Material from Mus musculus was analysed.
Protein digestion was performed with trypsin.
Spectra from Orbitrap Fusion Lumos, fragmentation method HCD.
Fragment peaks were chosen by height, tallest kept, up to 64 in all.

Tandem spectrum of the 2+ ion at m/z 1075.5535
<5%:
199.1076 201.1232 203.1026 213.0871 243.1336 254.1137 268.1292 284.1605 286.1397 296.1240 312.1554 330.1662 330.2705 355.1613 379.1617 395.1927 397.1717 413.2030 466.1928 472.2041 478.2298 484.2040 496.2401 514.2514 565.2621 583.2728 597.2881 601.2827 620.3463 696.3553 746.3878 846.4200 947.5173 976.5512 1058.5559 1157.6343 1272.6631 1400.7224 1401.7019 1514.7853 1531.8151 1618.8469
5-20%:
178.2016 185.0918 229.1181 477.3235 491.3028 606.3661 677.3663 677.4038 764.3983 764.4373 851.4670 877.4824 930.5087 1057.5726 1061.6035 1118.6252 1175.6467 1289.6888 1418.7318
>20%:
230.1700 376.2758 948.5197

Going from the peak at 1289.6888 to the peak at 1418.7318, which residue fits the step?
For a gap of 129.0430, the match is glutamate (E), with residue mass 129.0426.

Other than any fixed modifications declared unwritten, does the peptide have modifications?
Yes, the peptide is modified: a TMT 6/10/11-plex tag on K19.

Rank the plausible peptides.
VETTTSLENGGLPSSAETK(+229.16)
Probability correct: 0.99

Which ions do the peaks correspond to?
{"y1": 376.2758, "y2": 477.3235, "y3": 606.3661, "y4": 677.4038, "y5": 764.4373, "y6": 851.4670, "y7": 948.5197, "y8": 1061.6035, "y9": 1118.6252, "y10": 1175.6467, "y11": 1289.6888, "y12": 1418.7318, "y13": 1531.8151, "y14": 1618.8469, "b2": 229.1181, "b3": 330.1662, "y7-H2O": 930.5087, "y10-H2O": 1157.6343, "y11-NH3": 1272.6631, "y12-H2O": 1400.7224, "y12-NH3": 1401.7019, "y13-NH3": 1514.7853, "b3-H2O": 312.1554, "b4-H2O": 413.2030, "b5-H2O": 514.2514, "b6-H2O": 601.2827, "a2": 201.1232, "PS internal": 185.0918, "TT internal": 203.1026, "LE internal": 243.1336, "PSSAE internal": 472.2041, "cleaved tag": 230.1700}

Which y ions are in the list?
y1, y2, y3, y4, y5, y6, y7, y8, y9, y10, y11, y12, y13 and y14.